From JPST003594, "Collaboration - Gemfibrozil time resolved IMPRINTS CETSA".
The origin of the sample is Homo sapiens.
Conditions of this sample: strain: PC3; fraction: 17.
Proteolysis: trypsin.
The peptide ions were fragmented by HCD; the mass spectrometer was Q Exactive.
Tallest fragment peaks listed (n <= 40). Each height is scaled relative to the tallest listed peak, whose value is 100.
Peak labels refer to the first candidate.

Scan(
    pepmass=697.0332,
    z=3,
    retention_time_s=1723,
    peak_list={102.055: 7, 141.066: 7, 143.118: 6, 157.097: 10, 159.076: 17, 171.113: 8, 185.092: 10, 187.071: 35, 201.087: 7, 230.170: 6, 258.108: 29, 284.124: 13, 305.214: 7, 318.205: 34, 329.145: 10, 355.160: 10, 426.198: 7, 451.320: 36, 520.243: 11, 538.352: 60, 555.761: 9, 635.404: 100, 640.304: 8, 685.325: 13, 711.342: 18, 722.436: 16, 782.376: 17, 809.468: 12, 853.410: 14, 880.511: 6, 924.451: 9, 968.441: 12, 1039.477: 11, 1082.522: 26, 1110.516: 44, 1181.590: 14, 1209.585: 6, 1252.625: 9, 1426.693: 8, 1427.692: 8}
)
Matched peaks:
y1 +K(+304.21)	451.320
y2 +S	538.352
y3 +P	635.404
y3++	318.205
y4 +S	722.436
y5 +S	809.468
y6 +A	880.511
b2 +GE	187.071
b3 +A	258.108
b4 +A	329.145
b7 +AER	685.325
b8 +P	782.376
b10 +GE	968.441
b11 +A	1039.477
b11++	520.243
b12 +A	1110.516
b12++	555.761
b13 +V	1209.585
a2	159.076
a12	1082.522
a13	1181.590
int(AV-CO)	143.118
int(SP-CO)	157.097
int(AV)	171.113
int(SP)	185.092
int(EA)	201.087
int(PGE)	284.124
int(PGEA)	355.160
int(PGEAA)	426.198
Imm-E	102.055
intact tag	305.214
Candidate peptides:
1. GEAAAERPGEAAVASSPSK(+304.21): almost certain, 99%
PTMs: a TMTpro tag on K19 | Monoisotopic mass: 2088.0772 Da | Error: +0.3 ppm | Matched intensity: 87% | Bonds covered: 14 of 18 | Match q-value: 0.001 | Protein: Myristoylated alanine-rich C-kinase substrate (MARCKS, P29966) | Protein positions: 12-30 | Neutral mass: 2088.078 Da | Residues the ladder does not order: G1-E2, A5-R7, G9-E10